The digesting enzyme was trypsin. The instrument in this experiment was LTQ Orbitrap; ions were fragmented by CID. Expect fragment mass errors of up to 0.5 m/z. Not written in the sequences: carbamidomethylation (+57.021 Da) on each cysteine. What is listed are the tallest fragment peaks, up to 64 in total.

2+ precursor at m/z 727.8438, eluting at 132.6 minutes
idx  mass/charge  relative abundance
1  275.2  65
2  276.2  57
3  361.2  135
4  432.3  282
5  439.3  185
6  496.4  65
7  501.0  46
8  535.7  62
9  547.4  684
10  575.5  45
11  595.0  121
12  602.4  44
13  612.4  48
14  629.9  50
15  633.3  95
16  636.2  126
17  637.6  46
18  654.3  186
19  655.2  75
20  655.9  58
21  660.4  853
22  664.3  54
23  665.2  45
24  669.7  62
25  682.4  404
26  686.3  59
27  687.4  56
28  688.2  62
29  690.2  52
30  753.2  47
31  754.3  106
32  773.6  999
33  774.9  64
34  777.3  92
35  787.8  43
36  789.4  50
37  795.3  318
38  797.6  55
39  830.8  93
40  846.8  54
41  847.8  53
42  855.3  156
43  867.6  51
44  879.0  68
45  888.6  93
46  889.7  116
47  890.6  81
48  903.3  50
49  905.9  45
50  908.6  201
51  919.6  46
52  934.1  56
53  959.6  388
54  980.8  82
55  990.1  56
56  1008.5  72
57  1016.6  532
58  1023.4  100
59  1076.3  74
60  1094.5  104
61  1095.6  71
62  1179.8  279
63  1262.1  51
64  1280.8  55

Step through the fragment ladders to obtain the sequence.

Converting the precursor at m/z 727.8438 (2+) to neutral mass gives 1453.673 Da.

y series read C-terminus first; origin at water plus a proton (19.018):
y(n) 361.2: +342.2 = a gap that fits R + W (order open)
y(n) 432.3: +71.1 = A
y(n) 547.4: +115.1 = D
y(n) 660.4: +113.0 = L/I
y(n) 773.6: +113.2 = L/I
y(n) 959.6: +186.0 = W
y(n) 1016.6: +57.0 = G
y(n) 1179.8: +163.2 = Y
Difference between MH+ and the last y ion: 274.9 = a gap that fits C(+57.02) + D, or F + K/Q, or K/Q + M(+15.99) (order open)

b series, read from the N-terminus, beginning at a proton (1.007):
b(n) 439.3: +438.3 = unidentified residues
b(n) 496.4: +57.1 = G
b(n) 682.4: +186.0 = W
b(n) 795.3: +112.9 = L/I
b(n) 908.6: +113.3 = L/I
b(n) 1023.4: +114.8 = D
b(n) 1094.5: +71.1 = A
b(n) 1280.8: +186.3 = a gap that fits W, or A + D, or E + G, or S + V (order open)
What remains between the final b ion and the whole peptide (MH+, less water)? 155.9 = R

That gives [274.9 Da]YGWLLDA[186.3 Da]R; these steps do not settle the rest. Leu and Ile weigh the same, so both are written L.

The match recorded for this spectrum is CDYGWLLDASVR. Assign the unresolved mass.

274.9 Da is C[Carbamidomethyl]D, whose residues add up to 275.058.
186.3 Da is SV, whose residues add up to 186.100.
Its calculated mass is 1453.666 Da, and the precursor gives 1453.673.

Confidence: high, 99%
Fragment assignments: 361.2 y3; 432.3 y4; 439.3 b3; 496.4 b4; 547.4 y5; 654.3 a5; 660.4 y6; 664.3 b5-H2O; 682.4 b5; 773.6 y7; 777.3 b6-H2O; 795.3 b6; 908.6 b7; 959.6 y8; 1016.6 y9; 1023.4 b8; 1094.5 b9; 1095.6 b9 13C; 1179.8 y10; 1280.8 b11